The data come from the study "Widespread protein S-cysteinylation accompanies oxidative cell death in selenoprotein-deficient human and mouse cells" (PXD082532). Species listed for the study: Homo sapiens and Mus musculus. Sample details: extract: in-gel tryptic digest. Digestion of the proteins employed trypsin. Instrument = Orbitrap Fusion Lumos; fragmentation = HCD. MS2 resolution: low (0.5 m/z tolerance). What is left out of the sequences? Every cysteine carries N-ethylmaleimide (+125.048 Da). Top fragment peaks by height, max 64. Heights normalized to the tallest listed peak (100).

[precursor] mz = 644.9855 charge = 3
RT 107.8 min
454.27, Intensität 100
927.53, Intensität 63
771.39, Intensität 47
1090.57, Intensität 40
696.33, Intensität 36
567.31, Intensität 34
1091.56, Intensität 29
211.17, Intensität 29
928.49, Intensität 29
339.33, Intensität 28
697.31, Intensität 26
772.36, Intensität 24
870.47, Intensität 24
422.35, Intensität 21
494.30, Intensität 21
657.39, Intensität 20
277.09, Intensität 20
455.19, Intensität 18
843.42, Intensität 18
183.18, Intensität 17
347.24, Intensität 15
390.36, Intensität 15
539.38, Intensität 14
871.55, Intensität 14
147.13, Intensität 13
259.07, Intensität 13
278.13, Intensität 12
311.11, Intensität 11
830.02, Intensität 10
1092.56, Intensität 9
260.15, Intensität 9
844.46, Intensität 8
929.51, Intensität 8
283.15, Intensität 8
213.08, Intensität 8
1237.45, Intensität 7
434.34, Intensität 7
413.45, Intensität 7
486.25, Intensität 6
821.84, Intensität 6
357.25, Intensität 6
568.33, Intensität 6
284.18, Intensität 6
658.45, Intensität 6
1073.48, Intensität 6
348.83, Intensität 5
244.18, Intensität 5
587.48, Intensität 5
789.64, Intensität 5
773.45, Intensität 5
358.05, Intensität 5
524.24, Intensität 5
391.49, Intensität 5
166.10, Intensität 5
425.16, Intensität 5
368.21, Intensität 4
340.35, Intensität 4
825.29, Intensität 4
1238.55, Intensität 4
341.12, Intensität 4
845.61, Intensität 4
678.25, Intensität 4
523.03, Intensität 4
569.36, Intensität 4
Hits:
* [+26.0157]-IAQDLEM[+15.9949]YGVNYFSIK (prob. 0.90)
Modifications: an acetaldehyde adduct on the N-terminus and oxidation on M7; Mass error: +0.4 ppm; Matched intensity: 70%; Bond coverage: 13 of 15; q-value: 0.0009; Order taken from the database: I1-A2, S14-I15
Interpreted peaks: 147.13 = y(1); 183.18 = a(2); 211.17 = b(2); 339.33 = b(3); 347.24 = y(3); 422.35 = b(7)^2; 454.27 = b(4); 455.19 = b(4) iso1; 494.30 = y(4); 539.38 = a(5); 567.31 = b(5); 568.33 = b(5) iso1; 657.39 = y(5); 658.45 = y(5) iso1; 696.33 = b(6); 771.39 = y(6); 772.36 = y(6) iso1; 843.42 = b(7); 844.46 = b(7) iso1; 870.47 = y(7); 871.55 = y(7) iso1; 927.53 = y(8); 928.49 = y(8) iso1; 1090.57 = y(9); 1091.56 = y(9) iso1